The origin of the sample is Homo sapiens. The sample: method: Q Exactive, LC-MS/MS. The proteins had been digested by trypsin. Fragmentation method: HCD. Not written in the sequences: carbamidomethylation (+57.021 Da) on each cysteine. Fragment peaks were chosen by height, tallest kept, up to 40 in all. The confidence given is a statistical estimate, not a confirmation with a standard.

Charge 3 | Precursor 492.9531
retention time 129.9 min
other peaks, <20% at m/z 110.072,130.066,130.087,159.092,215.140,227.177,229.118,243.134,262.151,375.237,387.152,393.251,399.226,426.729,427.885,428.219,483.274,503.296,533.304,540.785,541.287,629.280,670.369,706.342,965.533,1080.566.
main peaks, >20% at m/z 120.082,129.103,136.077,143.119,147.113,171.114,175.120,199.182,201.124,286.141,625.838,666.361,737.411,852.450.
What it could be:
#1 IIGIDIN[Deamidated]SEKFVK 99%
Modified residues: deamidation on N7 | Elemental formula: C68H113N15O21 | Calculated mass: 1475.8235 Da | Precursor error: +9.4 ppm | Share of listed intensity explained: 67% | Backbone bonds with an ion: 6 of 12 | Source protein: All-trans-retinol dehydrogenase [NAD(+)] ADH4 (ADH4, P08319) | Residues: 225-237 | Protein's organism: Homo sapiens | Neutral mass: 1475.837 Da
Marked peaks: imm F 120.082, y1-18 129.103, y1-17 130.087, internal IG-28 143.119, y1 147.113, internal IG 171.114, a2 199.182, internal ID-28 201.124, b2 227.177, internal ID 229.118, internal GID 286.141, y3 393.251, internal IGID 399.226, y7^2 426.729, y8^2 483.274, y9^2 540.785, y9^2 isotope 541.287, y11^2 625.838, y7 852.450, y8 965.533, y9 1080.566